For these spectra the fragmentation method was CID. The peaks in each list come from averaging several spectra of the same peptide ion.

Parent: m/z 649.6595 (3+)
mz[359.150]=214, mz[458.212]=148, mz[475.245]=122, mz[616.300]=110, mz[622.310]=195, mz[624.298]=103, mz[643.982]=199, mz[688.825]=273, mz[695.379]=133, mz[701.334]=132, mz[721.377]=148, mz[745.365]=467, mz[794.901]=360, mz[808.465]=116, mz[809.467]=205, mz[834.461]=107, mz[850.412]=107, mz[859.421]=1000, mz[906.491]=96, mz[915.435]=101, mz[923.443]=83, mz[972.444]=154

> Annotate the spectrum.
{"359.150": "b3", "475.245": "y4", "622.310": "y5", "643.982": "parent-NH3³⁺", "688.825": "y12²⁺", "721.377": "y6", "745.365": "b7", "794.901": "y14²⁺", "834.461": "y7", "850.412": "y15-H2O²⁺", "859.421": "y15²⁺", "923.443": "y16²⁺"}

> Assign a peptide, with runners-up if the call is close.
  TQEVLSSC[+57.0215]HALVFVDNK - 99%

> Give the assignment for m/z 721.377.
For m/z 721.377, the assignment is y6: the last 6 residues (VFVDNK), charge 1+.

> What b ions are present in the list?
b3 and b7.

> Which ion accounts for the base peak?
Peak m/z 859.421 -> y15²⁺: the last 15 residues (EVLSSCHALVFVDNK), charge 2+.

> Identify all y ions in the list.
y4, y5, y6, y7, y12, y14, y15 and y16.